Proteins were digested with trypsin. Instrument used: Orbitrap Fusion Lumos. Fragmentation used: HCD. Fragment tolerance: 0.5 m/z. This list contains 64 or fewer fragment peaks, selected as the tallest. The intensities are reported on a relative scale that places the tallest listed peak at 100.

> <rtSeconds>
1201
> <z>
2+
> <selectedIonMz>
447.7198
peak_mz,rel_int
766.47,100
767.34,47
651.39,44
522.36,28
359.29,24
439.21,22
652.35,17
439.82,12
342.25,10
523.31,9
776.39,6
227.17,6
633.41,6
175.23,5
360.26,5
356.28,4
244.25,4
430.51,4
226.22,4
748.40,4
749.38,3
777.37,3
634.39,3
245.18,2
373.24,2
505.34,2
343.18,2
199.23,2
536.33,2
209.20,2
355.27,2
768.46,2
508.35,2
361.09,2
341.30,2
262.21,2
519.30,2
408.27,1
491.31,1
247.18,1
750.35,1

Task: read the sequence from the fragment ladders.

The precursor at m/z 447.7198, charge 2+, has a neutral mass of 893.425 Da.

y series, C-terminal end first, starting from the mass of water plus a proton (19.018):
y1 175.23: +156.21 = R
y2 262.21: +86.98 = S
y3 359.29: +97.08 = P
y4 522.36: +163.07 = Y
y5 651.39: +129.03 = E
y6 766.47: +115.08 = D
What remains between the final y ion and the whole peptide (MH+)? 127.96 = K/Q

b series, read from the N-terminus, beginning at a proton (1.007):
b 373.24: +372.23 = a mass that would fit W + W
b 536.33: +163.09 = Y
From the last b ion to the whole peptide (MH+, less water): 340.09 = a stretch that the mass alone does not identify

Record: peptide KDEYPSR, matched; mass 893.424 Da, calculated. Note that the steps do not separate K from Q.

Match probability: 99%
Assigned peaks:
- y1, 175.23
- b2-H2O, 226.22
- b2-NH3, 227.17
- y2, 262.21
- y3-NH3, 342.25
- b3-H2O, 355.27
- b3-NH3, 356.28
- y3, 359.29
- y3 isotope, 360.26
- b3, 373.24
- y4-NH3, 505.34
- y4, 522.36
- y4 isotope, 523.31
- b4, 536.33
- y5, 651.39
- y5 isotope, 652.35
- y6-H2O, 748.40
- y6, 766.47
- y6 isotope, 767.34